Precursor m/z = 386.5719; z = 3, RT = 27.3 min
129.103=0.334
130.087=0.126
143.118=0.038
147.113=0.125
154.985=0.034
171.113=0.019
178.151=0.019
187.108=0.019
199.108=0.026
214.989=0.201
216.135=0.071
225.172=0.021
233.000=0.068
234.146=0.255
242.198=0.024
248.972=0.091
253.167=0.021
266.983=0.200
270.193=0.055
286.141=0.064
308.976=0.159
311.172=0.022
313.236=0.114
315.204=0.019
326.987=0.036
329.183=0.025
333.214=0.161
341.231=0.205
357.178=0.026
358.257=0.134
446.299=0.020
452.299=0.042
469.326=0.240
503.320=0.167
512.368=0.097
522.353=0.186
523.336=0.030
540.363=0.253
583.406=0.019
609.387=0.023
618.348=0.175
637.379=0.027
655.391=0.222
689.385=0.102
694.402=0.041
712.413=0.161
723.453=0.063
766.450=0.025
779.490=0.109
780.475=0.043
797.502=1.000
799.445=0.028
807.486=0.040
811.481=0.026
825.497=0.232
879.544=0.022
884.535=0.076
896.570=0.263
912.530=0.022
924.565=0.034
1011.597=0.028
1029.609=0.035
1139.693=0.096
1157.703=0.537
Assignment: RLAKADGIVSK, firm
Calculated monoisotopic mass: 1156.6928 Da
Error: +0.9 ppm
Bonds covered: 9 of 10
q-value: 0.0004
Source protein: Small ribosomal subunit protein eS21 (RPS21, P63220)
Location: 71-81
Order not fixed by the main ion series: R1-L2
Ion assignments: 129.103: y1-H2O | 130.087: y1-NH3 | 143.118: internal-GI-CO | 147.113: y1 | 171.113: internal-GI | 187.108: internal-VS | 216.135: y2-H2O | 234.146: y2 | 242.198: a2 | 253.167: b2-NH3 | 270.193: b2 | 286.141: internal-DGI | 313.236: a3 | 315.204: y3-H2O | 333.214: y3 | 341.231: b3 | 357.178: internal-ADGI | 446.299: y4 | 452.299: b4-NH3 | 469.326: b4 | 503.320: y5 | 512.368: a5 | 522.353: b5-H2O | 523.336: b5-NH3 | 540.363: b5 | 618.348: y6 | 637.379: b6-H2O | 655.391: b6 | 689.385: y7 | 694.402: b7-H2O | 712.413: b7 | 797.502: a8 | 807.486: b8-H2O | 825.497: b8 | 896.570: a9 | 924.565: b9 | 1011.597: b10 | 1157.703: p

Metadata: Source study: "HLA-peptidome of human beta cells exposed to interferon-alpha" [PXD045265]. Taxon: Homo sapiens. The sample: strain: ECN90 beta-cell line; material: pancreatic beta cells; treatment: interferon-alpha; fraction: even HPLC fractions pool. The peptides were analyzed without enzymatic digestion. Instrument | Q Exactive HF.